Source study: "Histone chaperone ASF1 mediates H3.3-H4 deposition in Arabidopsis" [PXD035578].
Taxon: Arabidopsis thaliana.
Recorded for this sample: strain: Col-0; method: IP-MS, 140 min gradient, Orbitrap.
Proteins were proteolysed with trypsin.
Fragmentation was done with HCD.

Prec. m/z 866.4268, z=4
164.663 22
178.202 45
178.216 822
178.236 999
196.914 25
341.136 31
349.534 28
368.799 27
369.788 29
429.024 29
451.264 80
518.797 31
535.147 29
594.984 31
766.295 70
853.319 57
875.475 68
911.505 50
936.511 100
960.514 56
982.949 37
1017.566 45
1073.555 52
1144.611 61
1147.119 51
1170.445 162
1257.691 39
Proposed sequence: (cam)-RC(cam)YGGDSSTEPYIVAHNQLLAHATVVDLYR
ID confidence: 0.35
Peak labels: 451.264 y3; 766.295 b6; 853.319 b7; 875.475 y15++; 936.511 y8; 960.514 y17++; 982.949 b17++; 1073.555 y9; 1144.611 y10; 1147.119 y20++; 1170.445 b10; 1257.691 y11